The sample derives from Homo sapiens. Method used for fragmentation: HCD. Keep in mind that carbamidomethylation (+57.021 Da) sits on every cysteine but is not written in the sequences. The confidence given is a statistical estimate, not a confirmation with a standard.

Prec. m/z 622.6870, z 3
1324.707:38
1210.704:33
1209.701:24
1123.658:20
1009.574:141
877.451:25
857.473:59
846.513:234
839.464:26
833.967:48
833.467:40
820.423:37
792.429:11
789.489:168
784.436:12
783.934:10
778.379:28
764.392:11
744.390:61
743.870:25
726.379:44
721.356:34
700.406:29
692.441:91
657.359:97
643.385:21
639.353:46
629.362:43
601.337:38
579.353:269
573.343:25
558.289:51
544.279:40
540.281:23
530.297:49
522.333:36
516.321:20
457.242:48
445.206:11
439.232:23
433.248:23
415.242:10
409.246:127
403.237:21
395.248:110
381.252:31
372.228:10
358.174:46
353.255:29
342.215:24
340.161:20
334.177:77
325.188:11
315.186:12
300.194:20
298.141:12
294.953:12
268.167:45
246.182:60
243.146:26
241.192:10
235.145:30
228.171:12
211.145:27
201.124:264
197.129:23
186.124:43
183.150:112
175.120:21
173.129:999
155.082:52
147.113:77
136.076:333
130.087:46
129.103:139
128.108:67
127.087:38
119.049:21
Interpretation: SIVGGKDSIYGPIGIYVK
Assignment confidence: 99%
Modifications: none | Calculated mass: 1865.0299 Da | Matched intensity: 84% | Bonds covered: 14 of 17 | From protein: Pro-interleukin-16 (IL16, Q14005) | Position in protein: 230-247 | Measured neutral mass: 1865.039 Da | Stretches of unproven order: S1-I2, G4-K6
Peak annotations:
127.09  internal GP-28
129.10  y1-18
130.09  y1-17
136.08  imm Y
147.11  y1
155.08  internal GP
173.13  a2
183.15  internal PI-28
186.12  internal GK
201.12  b2
211.15  internal PI
228.17  y2-18
243.15  internal GGK
246.18  y2
268.17  internal GPI
300.19  b3
325.19  internal GPIG
334.18  internal IYG
342.22  internal VGGK
358.17  internal GGKD
381.25  internal PIGI
395.25  y7(2+)
409.25  y3
415.24  y8-17(2+)
433.25  internal GIYV
522.33  y4
579.35  y5
629.36  a7
639.35  b7-18
643.39  internal PIGIYV
657.36  b7
692.44  y6
726.38  b8-18
744.39  b8
783.93  y15(2+)
784.44  y15(2+)+i
789.49  y7
833.47  y16(2+)
833.97  y16(2+)+i
839.46  b9-18
846.51  y8
857.47  b9
1009.57  y9
1209.70  y11
1210.70  y11+i
1324.71  y12